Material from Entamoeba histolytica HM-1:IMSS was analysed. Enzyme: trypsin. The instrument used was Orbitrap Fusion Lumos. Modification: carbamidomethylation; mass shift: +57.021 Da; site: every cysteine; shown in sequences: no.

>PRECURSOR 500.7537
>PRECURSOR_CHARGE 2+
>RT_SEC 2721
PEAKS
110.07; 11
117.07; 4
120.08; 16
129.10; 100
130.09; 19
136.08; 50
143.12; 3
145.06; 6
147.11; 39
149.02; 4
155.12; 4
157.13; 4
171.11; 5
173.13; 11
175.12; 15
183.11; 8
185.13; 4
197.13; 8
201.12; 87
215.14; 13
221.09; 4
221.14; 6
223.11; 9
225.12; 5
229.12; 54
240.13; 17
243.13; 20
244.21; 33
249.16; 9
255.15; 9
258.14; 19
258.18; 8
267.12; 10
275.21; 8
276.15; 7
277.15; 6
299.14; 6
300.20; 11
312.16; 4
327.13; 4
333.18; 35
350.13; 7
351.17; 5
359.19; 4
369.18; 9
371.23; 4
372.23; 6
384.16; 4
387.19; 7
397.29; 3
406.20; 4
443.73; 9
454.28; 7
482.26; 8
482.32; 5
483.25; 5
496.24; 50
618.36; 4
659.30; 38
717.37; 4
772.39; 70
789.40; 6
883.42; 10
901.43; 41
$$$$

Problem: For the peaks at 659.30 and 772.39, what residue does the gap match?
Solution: The two peaks differ by 113.09; this matches leucine or isoleucine (L/I), residue mass 113.08.

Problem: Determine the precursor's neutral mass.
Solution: 999.493 Da. Working: subtract the proton mass 1.00728 from the m/z, then multiply by 2.

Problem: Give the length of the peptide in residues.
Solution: Peptide length = 8 residues.

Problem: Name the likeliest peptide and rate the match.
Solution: VELYYGEK
Reliability: 99%

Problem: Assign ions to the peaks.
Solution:
mz,ion
129.10,y1-H2O
201.12,a2
772.39,y6
229.12,b2
136.08,Y immonium
496.24,y4
901.43,y7
147.11,y1
659.30,y5
333.18,y3
243.13,int(EL)
258.14,y2-H2O
130.09,y1-NH3
215.14,int(EL-CO)
883.42,y7-H2O
249.16,int(LY-CO)
350.13,int(YGE)
276.15,y2
277.15,int(LY)
299.14,int(YY-CO)
225.12,int(EL-H2O)
384.16,int(YYG)
221.09,int(YG)
406.20,int(ELY)
327.13,int(YY)